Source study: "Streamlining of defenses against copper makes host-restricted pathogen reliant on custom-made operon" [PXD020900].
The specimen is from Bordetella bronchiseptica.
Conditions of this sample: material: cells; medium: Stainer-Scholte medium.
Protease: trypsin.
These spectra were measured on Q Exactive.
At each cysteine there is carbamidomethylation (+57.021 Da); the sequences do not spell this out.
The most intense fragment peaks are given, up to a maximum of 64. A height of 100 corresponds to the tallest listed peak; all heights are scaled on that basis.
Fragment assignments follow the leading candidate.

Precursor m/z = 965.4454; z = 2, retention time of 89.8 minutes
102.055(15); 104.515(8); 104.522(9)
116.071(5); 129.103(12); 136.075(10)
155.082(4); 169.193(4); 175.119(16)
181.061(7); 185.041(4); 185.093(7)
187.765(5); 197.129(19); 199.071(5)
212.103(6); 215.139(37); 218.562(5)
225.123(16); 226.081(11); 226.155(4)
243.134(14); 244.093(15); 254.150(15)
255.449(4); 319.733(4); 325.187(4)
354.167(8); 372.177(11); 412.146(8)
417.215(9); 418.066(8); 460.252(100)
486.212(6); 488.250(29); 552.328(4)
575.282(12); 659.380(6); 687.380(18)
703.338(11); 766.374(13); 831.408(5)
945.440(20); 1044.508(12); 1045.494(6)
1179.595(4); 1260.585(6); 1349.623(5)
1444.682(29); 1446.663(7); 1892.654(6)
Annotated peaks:
mz,ion
175.119,y1 +R
460.252,y4 +PST
575.282,y5 +D
703.338,y6 +Q
945.440,y8 +NQ
1044.508,y9 +V
1260.585,y11 +SE
1444.682,y13 +PS
243.134,b2 +EL
372.177,b3 +E
225.123,b2-H2O
354.167,b3-H2O
102.055,a1
215.139,a2
185.093,int. PS
212.103,int. NP
226.081,int. EN-H2O
244.093,int. EN
Best candidate: ELENPSSEVNQQDPSTR
Reliability: 99%
Formula: C77H124N24O34
Precursor mass error: +2.6 ppm
Share of listed intensity explained: 57%
Bonds covered: 10 of 16
Source protein: Glucose-6-phosphate isomerase (pgi, Q7WP01)
Position in protein: 495-511
Species: Bordetella bronchiseptica
Order not shown by the fragments: E1-L2, P5-S6, S7-E8, N10-Q11, P14-T16